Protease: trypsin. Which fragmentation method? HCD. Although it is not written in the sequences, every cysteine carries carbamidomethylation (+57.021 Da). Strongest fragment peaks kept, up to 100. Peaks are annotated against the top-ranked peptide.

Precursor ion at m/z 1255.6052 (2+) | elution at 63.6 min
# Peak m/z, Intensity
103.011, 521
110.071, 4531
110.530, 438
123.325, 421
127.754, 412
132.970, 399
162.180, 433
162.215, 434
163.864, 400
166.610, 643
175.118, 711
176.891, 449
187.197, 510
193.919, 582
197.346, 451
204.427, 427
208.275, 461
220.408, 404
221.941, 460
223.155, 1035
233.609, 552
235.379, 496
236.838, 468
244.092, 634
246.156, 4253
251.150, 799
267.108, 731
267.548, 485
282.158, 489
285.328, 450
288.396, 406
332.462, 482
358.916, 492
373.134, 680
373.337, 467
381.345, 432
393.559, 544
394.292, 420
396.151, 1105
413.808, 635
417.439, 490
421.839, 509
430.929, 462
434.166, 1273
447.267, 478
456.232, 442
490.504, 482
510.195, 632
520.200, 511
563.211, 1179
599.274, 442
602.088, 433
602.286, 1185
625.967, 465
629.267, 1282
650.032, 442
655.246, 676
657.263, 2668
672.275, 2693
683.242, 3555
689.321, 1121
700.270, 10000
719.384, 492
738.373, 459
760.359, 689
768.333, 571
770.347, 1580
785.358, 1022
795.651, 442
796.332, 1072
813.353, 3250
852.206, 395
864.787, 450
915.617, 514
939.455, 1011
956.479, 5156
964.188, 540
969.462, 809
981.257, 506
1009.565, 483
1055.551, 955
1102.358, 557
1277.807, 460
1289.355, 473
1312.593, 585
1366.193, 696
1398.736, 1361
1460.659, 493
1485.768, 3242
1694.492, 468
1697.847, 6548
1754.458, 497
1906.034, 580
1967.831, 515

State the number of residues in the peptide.
The peptide is 23 residues long.

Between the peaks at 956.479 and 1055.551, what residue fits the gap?
Observed 99.072, residue mass 99.068, matched to valine (V).

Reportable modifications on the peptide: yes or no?
Yes, namely carbamylation on the N-terminus.

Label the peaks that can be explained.
* 110.071 = imm H
* 175.118 = y1
* 223.155 = internal-HI-CO
* 244.092 = internal-NE
* 246.156 = y2
* 251.150 = internal-HI
* 267.108 = internal-EH
* 373.134 = internal-NEE
* 396.151 = internal-EEH
* 434.166 = b3
* 510.195 = internal-NEEH
* 563.211 = b4
* 602.286 = y6
* 672.275 = a5
* 683.242 = b5-NH3
* 689.321 = y7
* 700.270 = b5
* 760.359 = y8
* 785.358 = a6
* 796.332 = b6-NH3
* 813.353 = b6
* 939.455 = y10-NH3
* 956.479 = y10
* 1055.551 = y11
* 1398.736 = y14
* 1485.768 = y15
* 1697.847 = y17

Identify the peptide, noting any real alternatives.
[Carbamyl]-FNEEHIPDSPFVVPVASPSGDAR
Match confidence: confident
Other contenders: none

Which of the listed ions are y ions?
y1, y2, y6, y7, y8, y10, y11, y14, y15 and y17.